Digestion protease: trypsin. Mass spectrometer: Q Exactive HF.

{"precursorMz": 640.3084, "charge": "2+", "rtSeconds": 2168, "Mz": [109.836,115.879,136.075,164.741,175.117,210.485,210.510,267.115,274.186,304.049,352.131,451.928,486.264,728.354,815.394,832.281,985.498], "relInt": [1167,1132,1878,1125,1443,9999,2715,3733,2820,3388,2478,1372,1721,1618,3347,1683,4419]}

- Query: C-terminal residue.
  R, arginine.

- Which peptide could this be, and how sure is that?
  1) MYGLSNQPDVR: 99%

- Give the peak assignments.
  immonium Y (136.075), y1 (175.117), a2 (267.115), y2 (274.186), b3 (352.131), y4 (486.264), y6 (728.354), y7 (815.394), y9 (985.498)

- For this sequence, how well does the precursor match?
  Using the theoretical m/z of 640.3086, one obtains an error of -0.3 ppm.

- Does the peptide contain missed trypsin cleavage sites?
  Missed cleavages: none.

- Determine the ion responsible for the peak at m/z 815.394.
  The ion at m/z 815.394 is y7, corresponding to the last 7 residues (SNQPDVR), charge 1+.

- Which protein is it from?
  Serine-threonine phosophatase 2C (PP2C) (TGME49_231850, A0A125YZ64), residues 247 to 257.